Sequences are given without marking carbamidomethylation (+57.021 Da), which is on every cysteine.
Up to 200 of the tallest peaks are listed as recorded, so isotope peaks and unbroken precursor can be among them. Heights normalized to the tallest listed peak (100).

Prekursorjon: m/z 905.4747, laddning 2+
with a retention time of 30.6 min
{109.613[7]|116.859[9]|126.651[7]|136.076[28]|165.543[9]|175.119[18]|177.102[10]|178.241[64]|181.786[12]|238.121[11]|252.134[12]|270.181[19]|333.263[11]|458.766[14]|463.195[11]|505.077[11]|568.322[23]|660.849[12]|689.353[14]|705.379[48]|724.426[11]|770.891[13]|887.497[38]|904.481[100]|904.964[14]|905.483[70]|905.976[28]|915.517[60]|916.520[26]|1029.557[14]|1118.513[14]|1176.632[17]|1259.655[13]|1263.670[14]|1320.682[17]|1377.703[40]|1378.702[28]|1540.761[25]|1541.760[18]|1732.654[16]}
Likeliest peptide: VGIYGGSFNPIHNGHIK, probability 99%
Matched intensity: 45%
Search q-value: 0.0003
Organism: Prevotella intermedia
Observed mass: 1808.935 Da
Order not shown by the fragments: V1-I3, P10-I11, N13-K17
Assignments: 136.076 is imm(Y), 270.181 is b3, 568.322 is y5, 660.849 is y12^2, 689.353 is y13^2, 705.379 is y6, 770.891 is y14^2, 915.517 is y8, 916.520 is y8+i, 1029.557 is y9, 1176.632 is y10, 1263.670 is y11, 1320.682 is y12, 1377.703 is y13, 1378.702 is y13+i, 1540.761 is y14, 1541.760 is y14+i

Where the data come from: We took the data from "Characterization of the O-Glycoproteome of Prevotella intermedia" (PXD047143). The sample comes from Prevotella intermedia ATCC 25611 = DSM 20706. Proteolysis was carried out with trypsin. Setup: Orbitrap Fusion Lumos, HCD.